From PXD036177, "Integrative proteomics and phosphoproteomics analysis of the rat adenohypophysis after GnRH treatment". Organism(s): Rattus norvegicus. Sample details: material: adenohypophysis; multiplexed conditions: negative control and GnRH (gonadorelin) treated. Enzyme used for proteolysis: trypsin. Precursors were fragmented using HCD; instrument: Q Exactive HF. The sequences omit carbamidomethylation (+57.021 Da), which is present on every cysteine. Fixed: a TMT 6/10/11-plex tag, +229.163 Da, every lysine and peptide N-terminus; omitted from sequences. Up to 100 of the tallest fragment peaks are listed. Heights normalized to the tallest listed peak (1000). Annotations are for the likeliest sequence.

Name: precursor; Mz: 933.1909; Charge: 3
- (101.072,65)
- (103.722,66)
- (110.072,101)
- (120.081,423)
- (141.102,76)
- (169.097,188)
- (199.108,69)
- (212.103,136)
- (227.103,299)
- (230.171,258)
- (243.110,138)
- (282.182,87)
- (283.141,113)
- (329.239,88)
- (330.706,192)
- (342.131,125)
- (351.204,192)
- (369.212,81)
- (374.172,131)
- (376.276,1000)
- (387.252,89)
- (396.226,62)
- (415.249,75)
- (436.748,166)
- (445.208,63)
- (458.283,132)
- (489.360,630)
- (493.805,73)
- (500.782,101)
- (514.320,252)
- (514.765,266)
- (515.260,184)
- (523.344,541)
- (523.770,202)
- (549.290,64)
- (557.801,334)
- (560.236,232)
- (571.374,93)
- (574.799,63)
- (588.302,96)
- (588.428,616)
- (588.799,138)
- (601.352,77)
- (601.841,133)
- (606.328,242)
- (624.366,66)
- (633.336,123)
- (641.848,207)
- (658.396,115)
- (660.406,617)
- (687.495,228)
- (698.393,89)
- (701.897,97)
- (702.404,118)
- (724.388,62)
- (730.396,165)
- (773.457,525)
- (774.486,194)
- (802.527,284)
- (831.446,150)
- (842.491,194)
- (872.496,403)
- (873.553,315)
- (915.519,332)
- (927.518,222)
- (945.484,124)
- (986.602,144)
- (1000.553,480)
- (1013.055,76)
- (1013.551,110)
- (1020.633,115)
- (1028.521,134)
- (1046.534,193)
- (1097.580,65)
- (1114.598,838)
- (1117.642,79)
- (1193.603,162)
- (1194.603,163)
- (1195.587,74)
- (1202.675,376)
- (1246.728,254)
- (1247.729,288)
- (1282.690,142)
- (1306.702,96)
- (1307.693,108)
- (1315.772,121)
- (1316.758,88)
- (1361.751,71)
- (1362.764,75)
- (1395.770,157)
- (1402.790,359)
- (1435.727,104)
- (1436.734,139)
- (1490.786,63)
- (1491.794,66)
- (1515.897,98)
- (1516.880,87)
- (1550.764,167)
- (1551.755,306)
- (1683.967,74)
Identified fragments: y1 +K = 376.276 | y2 +F = 523.344 | y3 +H = 660.406 | y3^2 = 330.706 | y4^2 +L = 387.252 | y6 +NV = 986.602 | y6^2 = 493.805 | y8 +SE = 1202.675 | y8^2 = 601.841 | y9 +I = 1315.772 | y10 +S = 1402.790 | y10^2 = 701.897 | y11 +I = 1515.897 | y13 +PA = 1683.967 | y13^2 = 842.491 | b1 +V = 329.239 | b2 +E = 458.283 | b3 +L = 571.374 | b4 +S = 658.396 | b6 +DV = 872.496 | b7 +Q = 1000.553 | b8 +N = 1114.598 | b10 +PA = 1282.690 | b11 +I = 1395.770 | b8-NH3 = 1097.580 | prec-NH3^3 = 927.518 | int(PAI) = 282.182 | int(NPA) = 283.141 | int(PAIS) = 369.212 | int(NPAI) = 396.226 | Q immonium = 101.072 | H immonium = 110.072 | F immonium = 120.081 | whole tag = 230.171 | y10^2 iso1 = 702.404
Candidate sequences:
1. VELSDVQNPAISISENVLHFK 0.99
Mods: only the fixed ones | Formula: C120[13C]8H207N29[15N]2O38 | Error: +2.9 ppm | Backbone bonds with an ion: 16 of 20 | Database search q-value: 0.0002 | Protein: Very-long-chain (3R)-3-hydroxyacyl-CoA dehydratase (Hacd3, A6J5D7) | Protein positions: 23-43 | Organism: Rattus norvegicus | Measured neutral mass: 2796.551 Da | Order taken from the database: D5-V6, P9-A10, S14-E15, N16-V17
Looks chimeric with: NAVSETNTFLEDPEFADVVLK, 3+, precursor 932.83. Ions: b2 = 415.249 | y2 = 489.360 | b3 = 514.320 | y3 = 588.428 | b4 = 601.352 | y4 = 687.495 | b5 = 730.396 | y5 = 802.527 | b6 = 831.446 | b7 = 945.484 | y7 = 1020.633 | b8 = 1046.534 | b9 = 1193.603 | y9 = 1246.728 | y10 = 1361.751 | b11 = 1435.727 | b12 = 1550.764